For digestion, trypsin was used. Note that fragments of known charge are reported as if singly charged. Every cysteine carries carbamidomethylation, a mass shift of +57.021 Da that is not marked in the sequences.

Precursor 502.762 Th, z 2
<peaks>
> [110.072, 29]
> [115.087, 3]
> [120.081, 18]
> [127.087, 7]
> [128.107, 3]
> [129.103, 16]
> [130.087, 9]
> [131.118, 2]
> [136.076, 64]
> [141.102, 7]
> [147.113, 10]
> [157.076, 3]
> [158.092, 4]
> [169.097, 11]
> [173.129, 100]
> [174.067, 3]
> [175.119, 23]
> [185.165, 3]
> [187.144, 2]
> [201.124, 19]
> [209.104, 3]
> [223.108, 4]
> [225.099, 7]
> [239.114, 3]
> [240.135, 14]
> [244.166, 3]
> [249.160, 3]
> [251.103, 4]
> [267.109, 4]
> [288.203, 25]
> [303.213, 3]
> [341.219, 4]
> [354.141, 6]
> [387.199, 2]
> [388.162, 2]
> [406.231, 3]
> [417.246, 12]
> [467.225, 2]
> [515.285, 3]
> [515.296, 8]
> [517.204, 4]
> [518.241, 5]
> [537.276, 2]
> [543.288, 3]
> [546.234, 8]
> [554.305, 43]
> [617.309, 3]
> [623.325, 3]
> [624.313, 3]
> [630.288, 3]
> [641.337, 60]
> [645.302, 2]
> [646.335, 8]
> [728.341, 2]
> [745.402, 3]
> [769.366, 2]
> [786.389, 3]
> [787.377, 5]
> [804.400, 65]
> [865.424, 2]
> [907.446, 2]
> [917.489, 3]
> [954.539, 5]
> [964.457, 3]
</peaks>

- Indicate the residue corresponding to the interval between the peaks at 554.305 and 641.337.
  The gap is 87.032, which matches serine (S), residue mass 87.032.

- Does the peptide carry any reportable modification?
  No reportable modification.

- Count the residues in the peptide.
  Number of residues: 8.

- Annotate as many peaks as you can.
  175.119,y1 +R
288.203,y2 +I
417.246,y3 +E
554.305,y4 +H
641.337,y5 +S
804.400,y6 +Y
917.489,y7 +L
201.124,b2 +SL
158.092,y1-NH3
537.276,y4-NH3
623.325,y5-H2O
624.313,y5-NH3
786.389,y6-H2O
787.377,y6-NH3
173.129,a2
223.108,int YS-CO
225.099,int SH
239.114,int HE-CO
251.103,int YS
267.109,int HE
354.141,int SHE
388.162,int YSH
467.225,int SHEI
517.204,int YSHE
110.072,imm. H
136.076,imm. Y

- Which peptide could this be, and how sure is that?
  - SLYSHEIR	almost certain, 99%